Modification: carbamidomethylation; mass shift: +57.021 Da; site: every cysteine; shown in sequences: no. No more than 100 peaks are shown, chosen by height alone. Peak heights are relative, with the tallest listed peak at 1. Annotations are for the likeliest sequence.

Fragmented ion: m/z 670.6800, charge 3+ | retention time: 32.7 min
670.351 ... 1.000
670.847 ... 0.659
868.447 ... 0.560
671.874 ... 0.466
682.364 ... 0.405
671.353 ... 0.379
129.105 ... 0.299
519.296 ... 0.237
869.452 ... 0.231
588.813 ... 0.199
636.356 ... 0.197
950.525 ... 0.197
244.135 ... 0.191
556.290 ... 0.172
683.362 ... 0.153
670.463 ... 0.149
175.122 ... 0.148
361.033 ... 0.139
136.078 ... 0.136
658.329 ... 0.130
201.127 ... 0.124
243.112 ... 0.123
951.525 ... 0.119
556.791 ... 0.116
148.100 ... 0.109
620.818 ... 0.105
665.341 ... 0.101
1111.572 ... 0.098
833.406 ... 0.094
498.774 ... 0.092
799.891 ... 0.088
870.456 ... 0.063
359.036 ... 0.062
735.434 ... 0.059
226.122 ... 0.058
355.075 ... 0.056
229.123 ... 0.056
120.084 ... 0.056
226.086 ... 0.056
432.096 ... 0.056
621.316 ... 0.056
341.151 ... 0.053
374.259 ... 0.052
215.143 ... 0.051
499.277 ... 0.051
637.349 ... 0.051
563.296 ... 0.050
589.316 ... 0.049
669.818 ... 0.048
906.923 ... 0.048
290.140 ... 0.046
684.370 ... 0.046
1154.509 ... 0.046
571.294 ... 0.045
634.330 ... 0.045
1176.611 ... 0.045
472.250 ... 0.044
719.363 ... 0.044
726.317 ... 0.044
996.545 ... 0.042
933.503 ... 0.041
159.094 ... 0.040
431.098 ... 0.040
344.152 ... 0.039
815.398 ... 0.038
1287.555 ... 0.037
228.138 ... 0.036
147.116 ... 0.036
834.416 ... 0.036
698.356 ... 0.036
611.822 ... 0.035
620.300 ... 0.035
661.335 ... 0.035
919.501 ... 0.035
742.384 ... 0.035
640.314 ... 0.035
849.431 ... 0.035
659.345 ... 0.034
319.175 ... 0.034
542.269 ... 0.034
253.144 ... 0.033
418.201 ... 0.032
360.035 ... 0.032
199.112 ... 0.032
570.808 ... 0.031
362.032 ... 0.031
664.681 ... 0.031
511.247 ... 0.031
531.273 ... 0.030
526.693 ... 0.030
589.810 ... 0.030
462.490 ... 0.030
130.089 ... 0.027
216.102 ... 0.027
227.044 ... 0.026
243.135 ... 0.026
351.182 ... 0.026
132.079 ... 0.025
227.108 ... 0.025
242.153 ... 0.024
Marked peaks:
Imm-Y 136.078
Imm-W 159.094
y1 175.122
b2 201.127
y3 319.175
internal-VED 344.152
internal-KVED 472.250
y8(2+) 498.774
y8(2+) isotope 499.277
y5 519.296
y9(2+) 556.290
y9(2+) isotope 556.791
y10(2+) 620.818
y10(2+) isotope 621.316
y6-NH3 665.341
y6 682.364
y6 isotope 683.362
y6 2nd isotope 684.370
y7 868.447
y7 isotope 869.452
y7 2nd isotope 870.456
y8 996.545
y9 1111.572
Match: SLRQGKVEDKWYSLSGR isolated at M+1
Match confidence: weak, 50%
Other possibilities: SLRQ[+0.9840]GKVEDKWYSLSGR, very weak, 35%
The extra dalton could be deamidation or an isotope peak.
Protein: Toll-interacting protein (TOLLIP, Q9H0E2); Species: Homo sapiens; Measured neutral mass: 2009.018 Da (M+1 peak)

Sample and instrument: Organism of origin: Homo sapiens. Fragmentation was done with HCD.